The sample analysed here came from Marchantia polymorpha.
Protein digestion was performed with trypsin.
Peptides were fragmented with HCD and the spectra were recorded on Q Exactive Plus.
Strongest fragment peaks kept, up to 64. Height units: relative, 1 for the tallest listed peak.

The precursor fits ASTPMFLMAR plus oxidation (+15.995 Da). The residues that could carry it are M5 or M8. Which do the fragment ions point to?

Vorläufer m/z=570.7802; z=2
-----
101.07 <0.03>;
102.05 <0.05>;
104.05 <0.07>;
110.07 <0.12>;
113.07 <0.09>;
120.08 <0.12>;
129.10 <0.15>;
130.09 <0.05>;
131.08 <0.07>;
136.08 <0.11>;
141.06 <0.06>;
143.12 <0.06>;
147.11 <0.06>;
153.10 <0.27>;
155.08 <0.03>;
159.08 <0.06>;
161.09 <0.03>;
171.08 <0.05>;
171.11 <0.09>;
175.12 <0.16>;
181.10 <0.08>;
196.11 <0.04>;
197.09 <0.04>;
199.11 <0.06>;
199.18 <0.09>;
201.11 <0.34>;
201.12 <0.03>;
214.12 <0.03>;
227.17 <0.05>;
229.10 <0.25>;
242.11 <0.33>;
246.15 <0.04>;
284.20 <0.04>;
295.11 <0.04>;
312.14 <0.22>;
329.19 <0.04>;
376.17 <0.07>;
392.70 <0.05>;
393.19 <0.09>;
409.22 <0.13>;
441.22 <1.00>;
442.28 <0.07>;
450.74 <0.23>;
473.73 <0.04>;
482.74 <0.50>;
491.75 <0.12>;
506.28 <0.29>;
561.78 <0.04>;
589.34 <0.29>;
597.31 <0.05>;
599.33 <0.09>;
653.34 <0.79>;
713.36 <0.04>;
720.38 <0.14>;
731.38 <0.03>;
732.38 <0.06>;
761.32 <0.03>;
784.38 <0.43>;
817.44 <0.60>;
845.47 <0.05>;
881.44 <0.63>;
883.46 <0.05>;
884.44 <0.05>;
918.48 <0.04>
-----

ASTPMFLM[Oxidation]AR, with M8 as the site. y3 at 393.19, y4 at 506.28 and y5 at 653.34: consistent with M8, not with M5.

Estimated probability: 0.99
Fragment assignments:
| m/z | ion |
|---|---|
| 441.22 | y7^2+ |
| 653.34 | y5 |
| 881.44 | y7 |
| 817.44 | y7-CH4SO |
| 482.74 | y8-H2O^2+ |
| 784.38 | y6 |
| 201.11 | internal PM-CO |
| 242.11 | b3-H2O |
| 506.28 | y4 |
| 589.34 | y5-CH4SO |
| 229.10 | internal PM |
| 175.12 | y1 |
| 720.38 | y6-CH4SO |
| 409.22 | y7-CH4SO^2+ |
| 120.08 | immonium F |
| 491.75 | y8^2+ |
| 393.19 | y3 |
| 171.11 | internal TP-CO |
| 181.10 | internal TP-H2O |
| 104.05 | immonium M |
| 131.08 | a2 |
| 376.17 | y3-NH3 |
| 199.11 | internal TP |
| 159.08 | b2 |
| 141.06 | b2-H2O |
| 392.70 | y6^2+ |
| 246.15 | y2 |
| 918.48 | y8-CH4SO |
| 329.19 | y3-CH4SO |